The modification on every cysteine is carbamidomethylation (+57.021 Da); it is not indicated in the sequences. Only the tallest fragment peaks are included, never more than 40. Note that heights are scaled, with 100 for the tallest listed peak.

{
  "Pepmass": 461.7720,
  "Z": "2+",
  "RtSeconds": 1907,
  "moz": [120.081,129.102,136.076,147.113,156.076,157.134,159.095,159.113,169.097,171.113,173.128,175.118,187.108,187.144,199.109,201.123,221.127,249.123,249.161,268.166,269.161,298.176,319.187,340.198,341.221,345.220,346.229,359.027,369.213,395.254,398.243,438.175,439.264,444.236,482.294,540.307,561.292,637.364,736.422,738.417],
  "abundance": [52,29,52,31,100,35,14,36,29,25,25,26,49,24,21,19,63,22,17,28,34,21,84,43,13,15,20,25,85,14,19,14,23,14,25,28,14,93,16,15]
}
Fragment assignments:
156.08 y1
159.11 a2
169.10 b2-H2O
171.11 int VA
173.13 int TV-CO
187.11 b2
199.11 int PT
201.12 int TV
268.17 b3-H2O
269.16 y2
298.18 int VPT
319.19 y6^2
340.20 y3
369.21 int PTVA
439.26 y4
482.29 int PTVAL
540.31 y5
637.36 y6
736.42 y7
Candidate peptides:
  VSVPTVALH (firm)
Modified residues: none
Theoretical neutral mass: 921.5284 Da
Backbone bonds with an ion: 7 of 8
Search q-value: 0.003
Source protein: ASPARTIC PROTEASE IN GUARD CELL 1-like (OLEA9_A087094, A0A8S0S7R2)
Protein's organism: Olea europaea
Measured neutral mass: 921.529 Da
Peptide ends: one end was not made by the enzyme

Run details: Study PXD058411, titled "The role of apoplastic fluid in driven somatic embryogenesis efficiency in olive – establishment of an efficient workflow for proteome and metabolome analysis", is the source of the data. Biological source: Olea europaea subsp. europaea. Recorded for this sample: strain: cultivar Galega vulgar, embryogenic line; material: conditioned culture medium (secretome). The enzyme used for digestion was trypsin. Data were collected on Orbitrap Exploris 240.